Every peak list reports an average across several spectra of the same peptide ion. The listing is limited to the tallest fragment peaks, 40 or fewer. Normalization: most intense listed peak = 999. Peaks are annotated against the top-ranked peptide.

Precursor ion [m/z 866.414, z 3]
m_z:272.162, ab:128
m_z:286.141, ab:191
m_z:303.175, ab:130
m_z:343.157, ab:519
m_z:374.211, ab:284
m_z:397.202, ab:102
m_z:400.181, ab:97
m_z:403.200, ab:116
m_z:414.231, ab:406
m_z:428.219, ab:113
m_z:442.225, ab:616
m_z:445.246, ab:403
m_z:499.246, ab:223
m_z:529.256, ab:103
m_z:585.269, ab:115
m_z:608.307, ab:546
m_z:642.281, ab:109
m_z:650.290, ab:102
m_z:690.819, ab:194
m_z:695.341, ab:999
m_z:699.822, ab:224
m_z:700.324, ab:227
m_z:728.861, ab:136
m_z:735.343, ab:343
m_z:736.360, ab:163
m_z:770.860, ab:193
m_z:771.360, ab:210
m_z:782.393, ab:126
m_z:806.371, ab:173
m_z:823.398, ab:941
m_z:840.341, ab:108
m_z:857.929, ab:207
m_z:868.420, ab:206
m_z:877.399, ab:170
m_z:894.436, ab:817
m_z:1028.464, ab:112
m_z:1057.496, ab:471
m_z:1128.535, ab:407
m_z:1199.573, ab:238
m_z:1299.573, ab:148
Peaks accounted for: 272.16 is int TVA, 286.14 is b3, 303.18 is y2, 343.16 is b4, 374.21 is y3, 403.20 is y7-H2O++, 414.23 is a5, 428.22 is y4-NH3, 442.23 is b5, 445.25 is y4, 499.25 is b6, 529.26 is y9++, 585.27 is int PVSWD, 608.31 is y5, 695.34 is y6, 771.36 is y22+++, 782.39 is b9, 806.37 is y7-NH3, 823.40 is y7, 877.40 is y8-NH3, 894.44 is y8, 1057.50 is y9, 1128.54 is y10, 1199.57 is y11, 1299.57 is b13
Ranked matches:
* ADVGVGPVSWDDTVAAYAQSYAAQR (near certain)
Elemental formula: C114H169N31O39
Theoretical neutral mass: 2596.2194 Da
Intensity explained: 77%
Bonds covered: 16 of 24
Order not fixed by the main ion series: A1-V3, P7-S9, W10-T13, Q24-R25

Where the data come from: The sample is from Zea mays. Note that fragmentation was by CID.